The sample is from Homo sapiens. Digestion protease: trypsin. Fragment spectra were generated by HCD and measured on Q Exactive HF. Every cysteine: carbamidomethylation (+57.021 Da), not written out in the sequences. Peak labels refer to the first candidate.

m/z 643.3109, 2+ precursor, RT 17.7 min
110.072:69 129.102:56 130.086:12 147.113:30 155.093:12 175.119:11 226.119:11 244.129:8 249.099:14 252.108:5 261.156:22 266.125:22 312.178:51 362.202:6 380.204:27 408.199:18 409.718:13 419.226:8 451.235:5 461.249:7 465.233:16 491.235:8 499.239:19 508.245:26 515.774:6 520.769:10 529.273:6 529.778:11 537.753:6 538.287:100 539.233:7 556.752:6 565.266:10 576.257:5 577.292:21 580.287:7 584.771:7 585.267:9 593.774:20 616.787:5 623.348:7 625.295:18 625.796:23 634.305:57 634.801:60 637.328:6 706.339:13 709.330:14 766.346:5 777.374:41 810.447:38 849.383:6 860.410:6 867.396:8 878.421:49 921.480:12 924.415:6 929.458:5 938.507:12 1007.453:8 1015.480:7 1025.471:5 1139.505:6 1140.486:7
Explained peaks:
147.113: y1 +K
261.156: y2 +N
362.202: y3 +T
419.226: y4 +G
577.292: y6 +GT
706.339: y7 +E
777.374: y8 +A
878.421: y9 +T
1015.480: y10 +H
508.245: y10^2+
565.266: y11^2+ +N
593.774: y12^2+ +G
408.199: b4
580.287: b6 +TA
709.330: b7 +E
766.346: b8 +G
867.396: b9 +T
924.415: b10 +G
1025.471: b11 +T
1139.505: b12 +N
130.086: y1-NH3
244.129: y2-NH3
860.410: y9-H2O
499.239: y10-H2O^2+
556.752: y11-NH3^2+
584.771: y12-H2O^2+
585.267: y12-NH3^2+
491.235: b5-H2O
849.383: b9-H2O
1007.453: b11-H2O
129.102: a2
380.204: a4
634.305: prec-H2O^2+
634.801: prec-NH3^2+
252.108: int NH
110.072: imm(H)
Putative peptide: VGNHTAEGTGTNK
Confidence in the match: 99%
Modifications: none; Formula: C51H84N18O21; Theoretical neutral mass: 1284.6058 Da; Error: +1.1 ppm; Cleavages seen: 12 of 12; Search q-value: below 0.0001; Taxon: Homo sapiens